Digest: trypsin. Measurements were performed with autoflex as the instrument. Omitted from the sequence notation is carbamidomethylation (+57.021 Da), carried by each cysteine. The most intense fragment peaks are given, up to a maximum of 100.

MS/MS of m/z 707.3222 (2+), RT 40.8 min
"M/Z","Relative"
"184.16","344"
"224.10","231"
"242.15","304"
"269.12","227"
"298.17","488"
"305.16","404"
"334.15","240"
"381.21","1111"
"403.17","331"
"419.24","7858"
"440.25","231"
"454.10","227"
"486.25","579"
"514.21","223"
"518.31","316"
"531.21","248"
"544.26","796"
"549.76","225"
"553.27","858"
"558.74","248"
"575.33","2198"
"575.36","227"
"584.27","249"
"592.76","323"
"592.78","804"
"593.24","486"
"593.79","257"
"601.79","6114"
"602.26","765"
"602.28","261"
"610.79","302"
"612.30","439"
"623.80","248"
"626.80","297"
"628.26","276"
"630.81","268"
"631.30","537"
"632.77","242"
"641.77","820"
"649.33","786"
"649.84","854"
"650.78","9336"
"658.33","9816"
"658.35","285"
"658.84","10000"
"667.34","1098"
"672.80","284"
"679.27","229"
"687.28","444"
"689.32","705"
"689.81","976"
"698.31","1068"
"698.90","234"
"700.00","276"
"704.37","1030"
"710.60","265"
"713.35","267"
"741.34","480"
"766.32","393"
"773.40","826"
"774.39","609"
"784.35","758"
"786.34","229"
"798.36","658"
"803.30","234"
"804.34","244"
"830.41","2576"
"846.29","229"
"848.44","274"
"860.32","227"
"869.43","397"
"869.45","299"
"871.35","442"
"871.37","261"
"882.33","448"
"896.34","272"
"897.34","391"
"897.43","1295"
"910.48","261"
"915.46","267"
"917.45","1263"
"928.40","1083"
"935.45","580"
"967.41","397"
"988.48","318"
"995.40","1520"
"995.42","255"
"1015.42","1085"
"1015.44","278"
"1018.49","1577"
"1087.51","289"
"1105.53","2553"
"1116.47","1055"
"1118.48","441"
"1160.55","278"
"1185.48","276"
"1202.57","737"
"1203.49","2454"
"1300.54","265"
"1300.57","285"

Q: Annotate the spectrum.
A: b3 = 298.17; y2-NH3 = 305.16; b4-H2O = 381.21; y3 = 419.24; b5 = 486.25; y4 = 518.31; y11-H3PO4^2 = 553.27; y10^2 = 558.74; y5 = 575.33; y11-H2O^2 = 593.24; y12-H3PO4^2 = 601.79; y11^2 = 602.26; b7-H3PO4 = 612.30; y12-H2O^2 = 641.77; y12^2 = 650.78; prec-H3PO4^2 = 658.33; prec-H3PO4^2+i = 658.84; prec-H2O^2 = 698.31; y6 = 704.37; b8-H3PO4 = 741.34; y7-H3PO4 = 773.40; b9-H3PO4 = 798.36; y8-H3PO4 = 830.41; y7 = 871.37; b9 = 896.34; b10-H3PO4 = 897.43; y9-H3PO4 = 917.45; y8 = 928.40; a10 = 967.41; b10 = 995.40; y9 = 1015.42; y10-H3PO4 = 1018.49; y11-H3PO4 = 1105.53; y10 = 1116.47; y11-H2O = 1185.48; y12-H3PO4 = 1202.57; y11 = 1203.49; y12 = 1300.57

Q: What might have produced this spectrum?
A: LPSTSGS(ph)EGVPFR, probability 99%

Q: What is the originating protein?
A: Ephrin type-A receptor 2 (EPHA2, P29317), residues 895 to 907.

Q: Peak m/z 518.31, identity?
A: What appears at m/z 518.31 is y4, namely the last 4 residues (VPFR), charge 1+.

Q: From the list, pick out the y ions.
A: y3, y4, y5, y6, y7, y8, y9, y10, y11 and y12.

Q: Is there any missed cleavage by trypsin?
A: The peptide contains none.